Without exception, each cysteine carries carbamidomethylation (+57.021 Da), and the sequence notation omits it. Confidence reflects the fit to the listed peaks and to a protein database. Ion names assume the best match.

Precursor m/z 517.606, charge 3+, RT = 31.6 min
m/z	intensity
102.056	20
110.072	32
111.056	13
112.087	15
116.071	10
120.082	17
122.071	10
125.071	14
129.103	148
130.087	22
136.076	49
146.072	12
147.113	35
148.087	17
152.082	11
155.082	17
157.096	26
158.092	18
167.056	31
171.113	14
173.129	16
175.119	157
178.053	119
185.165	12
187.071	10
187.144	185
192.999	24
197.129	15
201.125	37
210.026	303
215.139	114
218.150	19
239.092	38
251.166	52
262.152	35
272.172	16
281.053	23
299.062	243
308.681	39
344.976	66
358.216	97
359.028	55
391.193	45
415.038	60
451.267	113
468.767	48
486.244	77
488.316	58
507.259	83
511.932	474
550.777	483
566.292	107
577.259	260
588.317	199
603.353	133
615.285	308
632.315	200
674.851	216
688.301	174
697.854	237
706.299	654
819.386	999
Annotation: [(175.119, "y1"), (451.267, "y3"), (566.292, "y4"), (468.767, "y7^2+"), (697.854, "y12^2+"), (486.244, "b5"), (615.285, "b6"), (550.777, "b10^2+"), (632.315, "b11^2+"), (158.092, "y1-17"), (511.932, "parent-17^3+"), (102.056, "immonium E"), (112.087, "immonium R-17"), (136.076, "immonium Y")]
Putative peptide: RGSQGELTRDYIR - 99%
Explained intensity: 32% | Bonds covered: 7 of 12 | From protein: ABC transporter domain-containing protein (CHLRE_15g637761v5, A0A2K3CWL4) | Position in protein: 385-397 | Species: Chlamydomonas reinhardtii | Residues the ladder does not order: G2-G5, L7-R9
Another precursor seems to contribute: TLLEGEESR (2+), giving b2 215.139, y2 262.152, y3 391.193, y5 577.259, y6 706.299, y7 819.386

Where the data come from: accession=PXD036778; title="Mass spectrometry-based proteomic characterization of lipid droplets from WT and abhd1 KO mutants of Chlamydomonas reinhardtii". The biological material was derived from Chlamydomonas reinhardtii. Lipid droplets were isolated from nitrogen-starved Chlamydomonas reinhardtii wild type and two abhd1 insertional knockout mutants. Label-free proteomics compares the LD protein composition between the mutants and wild type, with three replicates each. Conditions of this sample: material: isolated lipid droplets; treatment: nitrogen starvation; genotype: abhd1-1 knockout. Digestion: trypsin. Instrument for these spectra: Q Exactive HF.